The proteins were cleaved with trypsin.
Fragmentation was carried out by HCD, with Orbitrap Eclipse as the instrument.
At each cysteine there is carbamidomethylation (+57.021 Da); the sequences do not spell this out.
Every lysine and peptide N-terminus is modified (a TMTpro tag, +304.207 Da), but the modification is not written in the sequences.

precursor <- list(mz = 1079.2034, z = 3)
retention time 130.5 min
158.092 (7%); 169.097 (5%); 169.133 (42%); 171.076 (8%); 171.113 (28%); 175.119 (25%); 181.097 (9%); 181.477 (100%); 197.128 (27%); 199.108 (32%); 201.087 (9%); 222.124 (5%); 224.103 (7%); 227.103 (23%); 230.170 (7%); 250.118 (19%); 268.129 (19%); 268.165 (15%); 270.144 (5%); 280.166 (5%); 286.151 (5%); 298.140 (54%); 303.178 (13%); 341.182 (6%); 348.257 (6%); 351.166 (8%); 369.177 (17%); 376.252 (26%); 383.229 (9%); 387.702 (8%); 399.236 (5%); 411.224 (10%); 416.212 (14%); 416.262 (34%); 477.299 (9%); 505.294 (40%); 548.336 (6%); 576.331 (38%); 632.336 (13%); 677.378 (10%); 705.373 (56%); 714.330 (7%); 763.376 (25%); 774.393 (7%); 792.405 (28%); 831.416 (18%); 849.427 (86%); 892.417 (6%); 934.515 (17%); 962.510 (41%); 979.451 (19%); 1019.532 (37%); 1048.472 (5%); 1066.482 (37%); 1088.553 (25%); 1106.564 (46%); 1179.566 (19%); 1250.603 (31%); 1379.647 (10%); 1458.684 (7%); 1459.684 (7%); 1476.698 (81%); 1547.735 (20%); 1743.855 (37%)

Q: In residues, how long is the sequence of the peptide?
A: Residue count: 30.

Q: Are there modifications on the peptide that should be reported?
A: No modifications to list.

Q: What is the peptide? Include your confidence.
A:
#1 AEAESGLGSPTSTPVAPEALSSEMSELGAR: 99%

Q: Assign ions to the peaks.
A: 849.43 b6, 1476.70 y14, 705.37 b4, 298.14 internal APE, 1106.56 b9, 169.13 internal PV-CO, 962.51 b7, 505.29 b2, 576.33 b3, 1066.48 y10, 1019.53 b8, 1743.86 y17, 416.26 y4, 199.11 internal PT, 1250.60 y12, 171.11 internal GL, 792.41 b5, 197.13 internal PV, 376.25 b1, 763.38 y7, 175.12 y1, 1088.55 b9-H2O, 227.10 internal PE, 1547.74 y15, 979.45 y9, 1179.57 y11, 831.42 b6-H2O, 934.52 a7, 369.18 internal APEA, 268.17 internal PVA, 303.18 y3, 632.34 y6, 411.22 internal PEAL, 1379.65 y13, 677.38 a4, 201.09 internal EA, 181.10 internal PT-H2O, 477.30 a2, 1459.68 y14-NH3, 158.09 y1-NH3, 1458.68 y14-H2O, 774.39 b5-H2O, 548.34 a3, 892.42 y8, 348.26 a1, 286.15 y3-NH3, 399.24 y4-NH3, 169.10 internal AP, 1048.47 y10-H2O

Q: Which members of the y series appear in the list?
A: y1, y3, y4, y6, y7, y8, y9, y10, y11, y12, y13, y14, y15 and y17.

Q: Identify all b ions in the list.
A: b1, b2, b3, b4, b5, b6, b7, b8 and b9.

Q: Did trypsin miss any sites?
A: It has none.